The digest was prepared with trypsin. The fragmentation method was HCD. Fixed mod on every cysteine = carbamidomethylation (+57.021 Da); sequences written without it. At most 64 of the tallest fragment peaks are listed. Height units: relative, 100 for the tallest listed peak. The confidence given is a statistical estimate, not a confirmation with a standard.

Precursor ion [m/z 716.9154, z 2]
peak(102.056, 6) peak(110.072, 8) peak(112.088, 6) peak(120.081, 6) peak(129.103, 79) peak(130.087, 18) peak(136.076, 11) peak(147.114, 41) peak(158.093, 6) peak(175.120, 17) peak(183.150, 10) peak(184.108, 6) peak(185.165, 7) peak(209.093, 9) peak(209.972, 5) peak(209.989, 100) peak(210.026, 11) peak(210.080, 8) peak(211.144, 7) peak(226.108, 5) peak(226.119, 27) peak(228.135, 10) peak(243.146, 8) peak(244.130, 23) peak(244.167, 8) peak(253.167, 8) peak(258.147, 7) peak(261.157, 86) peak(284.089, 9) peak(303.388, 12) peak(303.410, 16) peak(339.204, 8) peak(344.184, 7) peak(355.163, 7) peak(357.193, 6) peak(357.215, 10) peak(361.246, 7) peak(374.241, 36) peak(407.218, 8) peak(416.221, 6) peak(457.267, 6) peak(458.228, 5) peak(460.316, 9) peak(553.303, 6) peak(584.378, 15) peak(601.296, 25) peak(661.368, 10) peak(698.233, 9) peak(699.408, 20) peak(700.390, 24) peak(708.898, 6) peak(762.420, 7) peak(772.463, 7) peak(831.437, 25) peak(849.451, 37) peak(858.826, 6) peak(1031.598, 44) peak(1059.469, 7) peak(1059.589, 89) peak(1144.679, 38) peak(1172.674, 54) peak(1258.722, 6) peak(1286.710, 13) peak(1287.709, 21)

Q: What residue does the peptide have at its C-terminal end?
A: K = lysine.

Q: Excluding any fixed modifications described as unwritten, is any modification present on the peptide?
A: Nope.

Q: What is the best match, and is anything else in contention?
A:
- LREYVTSPIINK - 99%

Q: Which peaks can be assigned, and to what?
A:
102.056  imm(E)
112.088  imm(R-NH3)
129.103  y1-H2O
130.087  y1-NH3
136.076  imm(Y)
147.114  y1
183.150  int(PI-CO)
211.144  int(PI)
228.135  int(IN)
243.146  y2-H2O
244.130  y2-NH3
253.167  b2-NH3
261.157  y2
357.215  y3-NH3
374.241  y3
416.221  b7-H2O++
584.378  y5
661.368  b5
762.420  b6
772.463  y7
831.437  b7-H2O
849.451  b7
1031.598  a9
1059.589  b9
1144.679  a10
1172.674  b10
1258.722  a11
1286.710  b11